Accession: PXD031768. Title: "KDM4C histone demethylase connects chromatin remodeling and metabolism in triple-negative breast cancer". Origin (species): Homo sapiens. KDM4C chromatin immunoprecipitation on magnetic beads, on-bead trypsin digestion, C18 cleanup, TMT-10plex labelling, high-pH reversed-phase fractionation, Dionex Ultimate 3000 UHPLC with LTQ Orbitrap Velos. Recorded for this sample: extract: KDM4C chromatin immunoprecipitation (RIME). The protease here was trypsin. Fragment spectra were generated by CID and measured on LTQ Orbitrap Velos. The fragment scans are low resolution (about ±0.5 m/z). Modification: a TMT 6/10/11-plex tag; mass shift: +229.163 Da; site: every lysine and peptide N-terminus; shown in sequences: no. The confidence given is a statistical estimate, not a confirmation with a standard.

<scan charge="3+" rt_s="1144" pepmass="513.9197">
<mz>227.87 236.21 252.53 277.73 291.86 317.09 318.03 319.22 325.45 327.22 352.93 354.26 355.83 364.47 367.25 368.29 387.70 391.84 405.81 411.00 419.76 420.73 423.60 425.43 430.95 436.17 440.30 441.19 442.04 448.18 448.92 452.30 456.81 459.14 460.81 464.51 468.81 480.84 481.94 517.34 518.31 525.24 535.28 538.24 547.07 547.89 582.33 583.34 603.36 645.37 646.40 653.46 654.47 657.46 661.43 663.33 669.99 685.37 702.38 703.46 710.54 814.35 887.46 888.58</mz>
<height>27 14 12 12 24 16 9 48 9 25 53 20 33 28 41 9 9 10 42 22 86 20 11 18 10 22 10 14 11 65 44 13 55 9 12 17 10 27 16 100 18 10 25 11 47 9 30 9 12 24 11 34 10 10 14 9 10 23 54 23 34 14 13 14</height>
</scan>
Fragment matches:
y3 +GSR: 319.22
y4 +E: 448.18
y5 +S(-h2o): 517.34
y6 +Q: 645.37
y7 +G: 702.38
y9 +GQ: 887.46
b1 +H: 367.25
b2^2 +S: 227.87
b3 +Q: 582.33
b3^2: 291.86
b4 +A: 653.46
b4^2: 327.22
b5 +G: 710.54
b5^2: 355.83
b6^2 +Q: 419.76
b9^2 +GQS(-h2o): 547.07
b1 13C: 368.29
y5 13C: 518.31
b3 13C: 583.34
y6 13C: 646.40
b4 13C: 654.47
y7 13C: 703.46
Proposed peptide: HSQAGQGQS(-h2o)EGSR (toss-up) / HSQAGQGQSE(-h2o)GSR (long shot)